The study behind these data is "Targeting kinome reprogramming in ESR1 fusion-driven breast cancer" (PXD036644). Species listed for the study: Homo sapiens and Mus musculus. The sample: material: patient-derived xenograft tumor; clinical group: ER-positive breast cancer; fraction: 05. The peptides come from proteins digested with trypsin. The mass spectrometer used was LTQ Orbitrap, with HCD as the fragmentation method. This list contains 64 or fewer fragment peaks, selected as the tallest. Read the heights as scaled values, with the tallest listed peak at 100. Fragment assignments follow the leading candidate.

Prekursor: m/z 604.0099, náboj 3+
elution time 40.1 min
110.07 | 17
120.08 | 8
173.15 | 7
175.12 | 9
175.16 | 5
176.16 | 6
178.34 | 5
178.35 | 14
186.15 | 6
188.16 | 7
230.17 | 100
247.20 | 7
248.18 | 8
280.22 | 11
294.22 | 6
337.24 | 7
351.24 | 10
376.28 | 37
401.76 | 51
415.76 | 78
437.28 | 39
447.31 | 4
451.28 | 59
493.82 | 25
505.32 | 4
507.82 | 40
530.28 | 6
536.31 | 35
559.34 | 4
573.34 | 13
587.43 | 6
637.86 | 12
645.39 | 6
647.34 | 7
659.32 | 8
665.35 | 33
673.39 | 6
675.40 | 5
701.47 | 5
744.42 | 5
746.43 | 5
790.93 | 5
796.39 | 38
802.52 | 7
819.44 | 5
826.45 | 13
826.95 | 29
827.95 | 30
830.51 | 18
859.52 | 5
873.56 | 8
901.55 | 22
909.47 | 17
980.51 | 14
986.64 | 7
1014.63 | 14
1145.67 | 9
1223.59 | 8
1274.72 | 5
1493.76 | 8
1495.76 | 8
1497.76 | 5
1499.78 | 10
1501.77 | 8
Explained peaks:
230.17 → intact tag
294.22 → b1++
351.24 → b2++
376.28 → y1
415.76 → b3++
451.28 → b4++
507.82 → b5++
536.31 → y2
573.34 → b6++
587.43 → b1
637.86 → b7++
647.34 → y3-H2O
665.35 → y3
701.47 → b2
796.39 → y4
802.52 → a3
830.51 → b3
873.56 → a4
901.55 → b4
909.47 → y5
980.51 → y6
986.64 → a5
1014.63 → b5
1145.67 → b6
1223.59 → y8
1274.72 → b7
Likeliest peptide: (tmt)-K(tmt)NEALMEC(cam)K(tmt)
How sure: firm
Theoretical neutral mass: 1809.0097 Da | Precursor error: -1.0 ppm | Share of listed intensity explained: 60% | Backbone bonds with an ion: 8 of 8 | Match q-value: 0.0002 | Neutral mass: 1809.008 Da | Residues the ladder does not order: none